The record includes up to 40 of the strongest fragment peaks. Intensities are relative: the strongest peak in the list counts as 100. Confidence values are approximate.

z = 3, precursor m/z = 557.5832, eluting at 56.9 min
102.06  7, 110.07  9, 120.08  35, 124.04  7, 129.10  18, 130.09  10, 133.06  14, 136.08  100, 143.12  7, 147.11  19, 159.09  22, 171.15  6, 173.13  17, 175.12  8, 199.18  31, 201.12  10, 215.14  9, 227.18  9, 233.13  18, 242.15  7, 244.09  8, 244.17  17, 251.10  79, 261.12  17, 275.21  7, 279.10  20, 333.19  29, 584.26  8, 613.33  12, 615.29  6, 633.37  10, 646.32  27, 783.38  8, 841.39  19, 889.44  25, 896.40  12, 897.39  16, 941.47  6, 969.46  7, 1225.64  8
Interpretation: DYYPYWHPTDWK
Est. probability: 99%
Molecular formula: C83H99N17O21; Precursor mass error: +4.6 ppm; Bonds covered: 7 of 11; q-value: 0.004; Source protein: Protein DD3-3-like (LOC116291290, A0A6P8HH88); Residues: 225-236; Precursor neutral mass: 1669.728 Da; Cleavage: one end was not made by the enzyme
Fragment matches: 110.07 -> immonium H | 129.10 -> y(1)-H2O | 130.09 -> y(1)-NH3 | 136.08 -> immonium Y | 147.11 -> y(1) | 159.09 -> immonium W | 233.13 -> int(YP-CO) | 251.10 -> a(2) | 261.12 -> int(YP) | 279.10 -> b(2) | 333.19 -> y(2) | 584.26 -> int(PYWH) | 615.29 -> y(9)++ | 646.32 -> y(5) | 783.38 -> y(6) | 969.46 -> y(7)

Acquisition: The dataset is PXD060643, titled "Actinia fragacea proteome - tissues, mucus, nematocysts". Sample source (organism): Actinia fragacea. Enzyme: trypsin. Instrument: Q Exactive HF, HCD.